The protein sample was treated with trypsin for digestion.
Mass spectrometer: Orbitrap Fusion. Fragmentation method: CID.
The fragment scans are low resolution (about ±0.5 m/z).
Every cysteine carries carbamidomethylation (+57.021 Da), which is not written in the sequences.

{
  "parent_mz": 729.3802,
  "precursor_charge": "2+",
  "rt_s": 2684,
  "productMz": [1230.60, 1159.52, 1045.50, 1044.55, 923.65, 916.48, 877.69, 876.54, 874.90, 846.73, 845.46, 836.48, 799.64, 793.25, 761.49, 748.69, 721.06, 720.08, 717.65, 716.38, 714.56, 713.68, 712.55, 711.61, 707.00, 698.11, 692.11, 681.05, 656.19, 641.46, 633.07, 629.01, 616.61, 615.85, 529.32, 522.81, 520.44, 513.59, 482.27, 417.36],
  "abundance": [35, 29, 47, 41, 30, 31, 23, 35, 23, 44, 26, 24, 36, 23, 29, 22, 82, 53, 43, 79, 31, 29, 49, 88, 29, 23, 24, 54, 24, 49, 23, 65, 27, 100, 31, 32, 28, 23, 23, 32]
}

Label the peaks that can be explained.
y4 = 417.36 | y7 = 716.38 | y8 = 845.46 | y9 = 916.48 | y10 = 1044.55 | y10++ = 522.81 | y11 = 1159.52 | y12 = 1230.60 | y12++ = 615.85 | parent-H2O++ = 720.08

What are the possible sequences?
NIADQAEEAVRGGK
Match probability: 99%

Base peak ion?
m/z: 615.85 | Ion: y12++ | Description: the last 12 residues (ADQAEEAVRGGK), charge 2+

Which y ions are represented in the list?
y4, y7, y8, y9, y10, y11 and y12.